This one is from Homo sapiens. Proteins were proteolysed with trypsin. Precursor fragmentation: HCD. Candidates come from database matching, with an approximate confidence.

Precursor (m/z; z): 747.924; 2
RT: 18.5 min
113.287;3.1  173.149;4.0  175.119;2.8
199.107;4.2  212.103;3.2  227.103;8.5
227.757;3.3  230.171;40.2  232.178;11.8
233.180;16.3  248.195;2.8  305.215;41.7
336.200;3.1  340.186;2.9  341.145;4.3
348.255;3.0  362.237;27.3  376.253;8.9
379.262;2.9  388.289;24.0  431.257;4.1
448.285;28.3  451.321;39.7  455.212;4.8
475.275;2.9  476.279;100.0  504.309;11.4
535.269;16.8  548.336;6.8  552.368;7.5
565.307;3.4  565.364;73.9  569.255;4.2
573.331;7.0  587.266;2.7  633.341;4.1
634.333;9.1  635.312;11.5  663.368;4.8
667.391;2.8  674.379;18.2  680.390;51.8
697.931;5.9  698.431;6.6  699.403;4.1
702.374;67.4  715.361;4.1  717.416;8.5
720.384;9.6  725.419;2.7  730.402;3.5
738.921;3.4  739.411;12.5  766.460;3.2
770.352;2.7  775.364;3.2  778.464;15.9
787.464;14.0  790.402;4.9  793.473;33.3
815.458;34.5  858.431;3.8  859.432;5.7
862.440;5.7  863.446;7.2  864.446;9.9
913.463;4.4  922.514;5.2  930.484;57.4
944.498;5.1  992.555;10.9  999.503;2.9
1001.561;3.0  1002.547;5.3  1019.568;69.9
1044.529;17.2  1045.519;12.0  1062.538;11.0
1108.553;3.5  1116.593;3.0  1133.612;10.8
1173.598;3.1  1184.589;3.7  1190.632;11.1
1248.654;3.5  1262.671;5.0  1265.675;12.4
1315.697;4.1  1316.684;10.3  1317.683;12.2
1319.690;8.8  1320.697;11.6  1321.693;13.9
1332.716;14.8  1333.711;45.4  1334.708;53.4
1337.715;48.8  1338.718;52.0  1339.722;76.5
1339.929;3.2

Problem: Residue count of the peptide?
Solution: 8 residues.

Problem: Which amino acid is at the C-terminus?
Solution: The residue is lysine (K).

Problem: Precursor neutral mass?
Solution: The value is 1493.833 Da, the product of (m/z − 1.00728) and 2.

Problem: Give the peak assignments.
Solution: 451.321 [y1]; 565.364 [y2]; 680.390 [y3]; 793.473 [y4]; 922.514 [y5]; 1019.568 [y6]; 1133.612 [y7]; 362.237 [b1]; 476.279 [b2]; 573.331 [b3]; 702.374 [b4]; 815.458 [b5]; 930.484 [b6]; 1044.529 [b7]; 548.336 [y2-NH3]; 663.368 [y3-NH3]; 1001.561 [y6-H2O]; 1002.547 [y6-NH3]; 1116.593 [y7-NH3]; 913.463 [b6-NH3]; 448.285 [a2]; 674.379 [a4]; 787.464 [a5]; 738.921 [precursor-H2O^2]; 739.411 [precursor-NH3^2]; 199.107 [int. PE-CO]; 212.103 [int. NP]; 227.103 [int. PE]; 340.186 [int. PEI]; 341.145 [int. NPE]; 455.212 [int. PEID]; 569.255 [int. PEIDN]; 305.215 [tag ion]

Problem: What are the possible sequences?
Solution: (tmtpro)-GNPEIDNK(tmtpro) (prob. 99%)

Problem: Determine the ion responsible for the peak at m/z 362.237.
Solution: You are looking at b1 at m/z 362.237, which corresponds to the first residue (G), charge 1+.

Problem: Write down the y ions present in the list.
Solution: y1, y2, y3, y4, y5, y6 and y7.

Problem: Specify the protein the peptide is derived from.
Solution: Ribonuclease H2 subunit B (RNASEH2B, Q5TBB1), residues 146 to 153.